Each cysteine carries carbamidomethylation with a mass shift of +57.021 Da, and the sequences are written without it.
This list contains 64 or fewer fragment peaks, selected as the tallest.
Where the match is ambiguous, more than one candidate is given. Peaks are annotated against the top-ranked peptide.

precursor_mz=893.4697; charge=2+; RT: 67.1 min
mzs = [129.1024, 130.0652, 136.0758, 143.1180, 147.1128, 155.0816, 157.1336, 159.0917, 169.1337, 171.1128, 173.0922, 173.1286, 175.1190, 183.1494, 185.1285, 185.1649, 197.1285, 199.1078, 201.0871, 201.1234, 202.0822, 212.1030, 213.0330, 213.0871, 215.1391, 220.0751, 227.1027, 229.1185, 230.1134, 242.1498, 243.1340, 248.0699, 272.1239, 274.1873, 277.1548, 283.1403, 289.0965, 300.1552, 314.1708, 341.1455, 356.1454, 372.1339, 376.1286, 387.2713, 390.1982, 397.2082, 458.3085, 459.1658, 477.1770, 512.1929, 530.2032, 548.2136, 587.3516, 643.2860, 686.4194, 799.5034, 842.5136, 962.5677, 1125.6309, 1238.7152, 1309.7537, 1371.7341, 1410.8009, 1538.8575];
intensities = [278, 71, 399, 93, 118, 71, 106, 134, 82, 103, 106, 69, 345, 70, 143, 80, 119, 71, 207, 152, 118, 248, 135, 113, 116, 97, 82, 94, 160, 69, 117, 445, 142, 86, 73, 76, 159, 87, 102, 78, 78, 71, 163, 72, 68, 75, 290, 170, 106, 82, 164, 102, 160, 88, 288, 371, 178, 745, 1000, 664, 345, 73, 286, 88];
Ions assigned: 136.0758: Y immonium, 155.0816: internal TA-H2O, 157.1336: internal AL-CO, 173.0922: internal TA, 175.1190: y1, 185.1285: internal AL, 201.0871: internal EA, 201.1234: internal VE-CO, 212.1030: internal QT-H2O, 220.0751: a2, 229.1185: internal VE, 230.1134: internal QT, 248.0699: b2, 274.1873: y2, 277.1548: internal LY, 289.0965: internal CQ, 300.1552: internal VEA, 314.1708: internal EAL, 376.1286: b3, 387.2713: y3, 458.3085: y4, 459.1658: b4-H2O, 477.1770: b4, 530.2032: b5-H2O, 548.2136: b5, 587.3516: y5, 643.2860: b6-H2O, 686.4194: y6, 799.5034: y7, 962.5677: y8, 1125.6309: y9, 1238.7152: y10, 1309.7537: y11, 1410.8009: y12, 1538.8575: y13
Candidate peptides:
  SCQTALYYIVEALVR, very likely
Modified residues: only the fixed ones; Formula: C80H128N20O24S; Precursor error: +6.6 ppm; Share of listed intensity explained: 73%; Protein's organism: Aliivibrio salmonicida; Precursor neutral mass: 1784.925 Da

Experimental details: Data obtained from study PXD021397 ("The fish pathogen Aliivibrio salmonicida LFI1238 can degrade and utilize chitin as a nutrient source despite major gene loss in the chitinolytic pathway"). The sample was sourced from Aliivibrio salmonicida LFI1238. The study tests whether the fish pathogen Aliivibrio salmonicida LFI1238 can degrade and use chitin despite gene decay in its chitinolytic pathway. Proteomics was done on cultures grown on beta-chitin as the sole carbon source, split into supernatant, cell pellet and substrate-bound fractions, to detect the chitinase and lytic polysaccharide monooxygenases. Conditions of this sample: strain: LFI1238; medium: minimal medium with 1% beta-chitin as sole carbon source; time: mid-exponential phase. Enzymatic digestion was performed using trypsin. Data were collected with HCD fragmentation on Q Exactive.